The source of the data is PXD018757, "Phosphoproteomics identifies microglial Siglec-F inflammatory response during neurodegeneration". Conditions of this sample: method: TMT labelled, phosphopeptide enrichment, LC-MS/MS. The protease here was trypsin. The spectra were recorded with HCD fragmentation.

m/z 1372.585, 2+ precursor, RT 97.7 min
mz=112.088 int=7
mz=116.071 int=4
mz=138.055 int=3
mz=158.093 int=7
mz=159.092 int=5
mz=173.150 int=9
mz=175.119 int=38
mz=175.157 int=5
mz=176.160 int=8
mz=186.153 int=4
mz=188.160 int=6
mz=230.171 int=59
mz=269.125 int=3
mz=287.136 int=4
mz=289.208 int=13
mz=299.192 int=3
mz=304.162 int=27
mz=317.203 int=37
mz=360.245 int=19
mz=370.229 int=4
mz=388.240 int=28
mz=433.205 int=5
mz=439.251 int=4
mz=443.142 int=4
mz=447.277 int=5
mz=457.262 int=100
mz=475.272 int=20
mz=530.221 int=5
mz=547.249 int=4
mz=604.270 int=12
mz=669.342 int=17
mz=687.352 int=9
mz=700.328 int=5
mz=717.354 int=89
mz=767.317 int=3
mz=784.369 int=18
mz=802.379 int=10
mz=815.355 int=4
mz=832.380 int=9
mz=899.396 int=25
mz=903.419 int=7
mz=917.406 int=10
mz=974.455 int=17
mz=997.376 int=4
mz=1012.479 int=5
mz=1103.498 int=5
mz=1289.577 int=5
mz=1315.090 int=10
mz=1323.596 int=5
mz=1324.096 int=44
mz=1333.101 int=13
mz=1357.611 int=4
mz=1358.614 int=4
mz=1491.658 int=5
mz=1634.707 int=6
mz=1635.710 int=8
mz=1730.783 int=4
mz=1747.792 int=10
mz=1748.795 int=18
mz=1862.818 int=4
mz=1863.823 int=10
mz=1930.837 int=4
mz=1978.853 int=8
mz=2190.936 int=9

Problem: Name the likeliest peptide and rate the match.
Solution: (tmt)-SAS(ph)PDDDLGSSNWEAADLGNEER (prob. 99%)

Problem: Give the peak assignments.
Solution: 175.119: y1+ | 304.162: y2+ | 433.205: y3+ | 547.249: y4+ | 604.270: y5+ | 717.354: y6+ | 832.380: y7+ | 903.419: y8+ | 974.455: y9+ | 1103.498: y10+ | 1289.577: y11+ | 1634.707: y15+ | 1747.792: y16+ | 1862.818: y17+ | 317.203: b1+ | 388.240: b2+ | 767.317: b5+ | 997.376: b7+ | 158.093: y1-NH3+ | 287.136: y2-NH3+ | 530.221: y4-NH3+ | 700.328: y6-NH3+ | 815.355: y7-NH3+ | 370.229: b2-H2O+ | 457.262: b3-H3PO4+ | 669.342: b5-H3PO4+ | 784.369: b6-H3PO4+ | 899.396: b7-H3PO4+ | 1012.479: b8-H3PO4+ | 1357.611: b12-H3PO4+ | 289.208: a1+ | 360.245: a2+ | 1323.596: prec-H3PO4++ | 443.142: PDDD internal | 112.088: Imm-R-NH3 | 159.092: Imm-W | 230.171: tag ion | 1358.614: b12-H3PO4+ 13C | 1635.710: y15+ 13C | 1748.795: y16+ 13C | 1863.823: y17+ 13C